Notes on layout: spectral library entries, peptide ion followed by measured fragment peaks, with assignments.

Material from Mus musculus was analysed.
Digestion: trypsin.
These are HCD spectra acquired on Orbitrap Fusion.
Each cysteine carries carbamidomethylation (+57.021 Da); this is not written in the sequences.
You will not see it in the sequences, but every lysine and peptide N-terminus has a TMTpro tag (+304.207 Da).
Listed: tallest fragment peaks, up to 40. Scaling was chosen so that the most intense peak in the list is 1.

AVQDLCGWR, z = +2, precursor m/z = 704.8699
1) 691.334	1.00 <y5>
2) 1253.616	0.72
3) 1252.609	0.71
4) 1248.594	0.64
5) 173.498	0.62
6) 1247.595	0.60
7) 1251.606	0.41
8) 718.406	0.31 <b4>
9) 175.119	0.26 <y1>
10) 1033.490	0.21 <y8>
11) 451.320	0.21
12) 376.253	0.18 <b1>
13) 726.364	0.17
14) 305.215	0.16 <cleaved tag>
15) 434.257	0.16
16) 1246.600	0.15
17) 522.359	0.15
18) 1236.595	0.14
19) 682.390	0.13
20) 797.402	0.13
21) 288.203	0.13
22) 576.332	0.11
23) 1048.541	0.11 <b7>
24) 159.092	0.11 <immonium W>
25) 880.436	0.11
26) 806.358	0.11 <y6>
27) 505.292	0.10
28) 401.193	0.10 <y3-NH3>
29) 244.109	0.09
30) 1179.570	0.09
31) 1230.572	0.09
32) 831.490	0.09 <b5>
33) 476.493	0.09
34) 136.076	0.08
35) 934.417	0.08 <y7>
36) 898.448	0.08
37) 475.322	0.08 <b2>
38) 991.512	0.08 <b6>
39) 688.362	0.07
40) 440.724	0.07
Confidence in the match: confident

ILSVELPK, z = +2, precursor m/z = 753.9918
1) 548.375	1.00 <y2>
2) 173.500	0.46
3) 846.527	0.46 <b5>
4) 451.321	0.44 <y1>
5) 418.300	0.41 <b1>
6) 959.612	0.34 <b6>
7) 531.384	0.23 <b2>
8) 618.415	0.22 <b3>
9) 305.215	0.20 <cleaved tag>
10) 550.391	0.18
11) 661.458	0.16 <y3>
12) 230.171	0.15
13) 1351.858	0.15
14) 1346.835	0.15
15) 390.305	0.15 <a1>
16) 230.114	0.14
17) 1089.687	0.14 <y7>
18) 717.485	0.13 <b4>
19) 976.600	0.12 <y6>
20) 1345.839	0.11
21) 120.081	0.10
22) 495.221	0.10
23) 543.343	0.10
24) 668.393	0.09
25) 404.284	0.09
26) 388.289	0.09
27) 1349.845	0.08
28) 790.501	0.08 <y4>
29) 327.167	0.08
30) 889.570	0.07 <y5>
31) 233.181	0.07
32) 355.162	0.07
33) 705.453	0.07
34) 547.372	0.07
35) 136.076	0.06
36) 155.082	0.06
37) 772.486	0.06 <y4-H2O>
38) 102.055	0.06 <immonium E>
39) 699.472	0.06 <b4-H2O>
40) 183.150	0.06
Confidence in the match: confident

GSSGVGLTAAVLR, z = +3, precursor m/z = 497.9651
1) 593.323	1.00 <b4>
2) 749.414	0.76 <b6>
3) 630.395	0.75 <y6>
4) 529.347	0.49 <y5>
5) 800.500	0.46 <y8>
6) 458.310	0.38 <y4>
7) 175.119	0.29 <y1>
8) 692.392	0.29 <b5>
9) 143.118	0.22 <internal GL-CO>
10) 664.397	0.17 <a5>
11) 171.113	0.16 <internal GL>
12) 536.301	0.14 <b3>
13) 271.177	0.13 <y2-NH3>
14) 743.480	0.13 <y7>
15) 592.322	0.12
16) 173.495	0.12
17) 387.273	0.12 <y3>
18) 575.312	0.11 <b4-H2O>
19) 782.491	0.11 <y8-H2O>
20) 244.130	0.10 <internal SGV>
21) 952.524	0.09
22) 288.203	0.08 <y2>
23) 254.150	0.08 <internal GLT-H2O>
24) 173.505	0.08
25) 145.097	0.08 <internal TA-CO>
26) 250.644	0.08
27) 173.092	0.08 <internal TA>
28) 708.453	0.08
29) 272.161	0.07 <internal GLT>
30) 565.328	0.07 <a4>
31) 200.103	0.07
32) 288.160	0.06
33) 449.270	0.06 <b2>
34) 748.409	0.06
35) 362.237	0.06 <b1>
36) 343.199	0.06 <internal GLTA>
37) 586.368	0.06
38) 1122.629	0.06
39) 305.216	0.06 <cleaved tag>
40) 823.480	0.06
Confidence in the match: confident